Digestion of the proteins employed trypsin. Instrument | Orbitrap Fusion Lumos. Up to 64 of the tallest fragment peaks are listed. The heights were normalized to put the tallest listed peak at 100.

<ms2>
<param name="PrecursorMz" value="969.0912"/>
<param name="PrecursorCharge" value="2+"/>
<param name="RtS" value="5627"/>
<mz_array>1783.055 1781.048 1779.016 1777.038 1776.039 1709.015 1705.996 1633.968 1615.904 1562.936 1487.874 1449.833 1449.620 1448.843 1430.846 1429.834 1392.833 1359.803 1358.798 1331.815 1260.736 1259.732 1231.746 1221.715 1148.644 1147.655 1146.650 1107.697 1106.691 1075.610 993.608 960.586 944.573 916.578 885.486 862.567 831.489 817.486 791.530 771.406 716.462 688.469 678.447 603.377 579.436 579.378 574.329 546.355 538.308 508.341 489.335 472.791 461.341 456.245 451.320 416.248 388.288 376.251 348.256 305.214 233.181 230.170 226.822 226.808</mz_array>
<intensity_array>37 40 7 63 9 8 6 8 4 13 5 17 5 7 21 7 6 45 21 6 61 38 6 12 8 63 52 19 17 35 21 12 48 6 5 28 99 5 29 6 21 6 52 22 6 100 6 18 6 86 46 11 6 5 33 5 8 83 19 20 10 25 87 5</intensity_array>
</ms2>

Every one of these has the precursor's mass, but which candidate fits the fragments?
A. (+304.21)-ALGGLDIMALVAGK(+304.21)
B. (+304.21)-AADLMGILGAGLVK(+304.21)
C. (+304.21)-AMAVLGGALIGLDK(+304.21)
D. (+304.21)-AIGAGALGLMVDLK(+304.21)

The answer is A. Ion types: b and y; matched: 22 for A, 4 for B, 2 for C and 5 for D.

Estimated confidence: 99%
Peak assignments: y1 451.320, y2 508.341, y3 579.378, y4 678.447, y5 791.530, y6 862.567, y7 993.608, y8 1106.691, y9 1221.715, y12 1448.843, b1 376.251, b2 489.335, b3 546.355, b4 603.377, b5 716.462, b6 831.489, b7 944.573, b8 1075.610, b9 1146.650, b10 1259.732, b11 1358.798, b12 1429.834, y12-H2O 1430.846, a1 348.256, a2 461.341, a5 688.469, a7 916.578, a10 1231.746, tag ion 305.214, y8 isotope 1107.697, b9 isotope 1147.655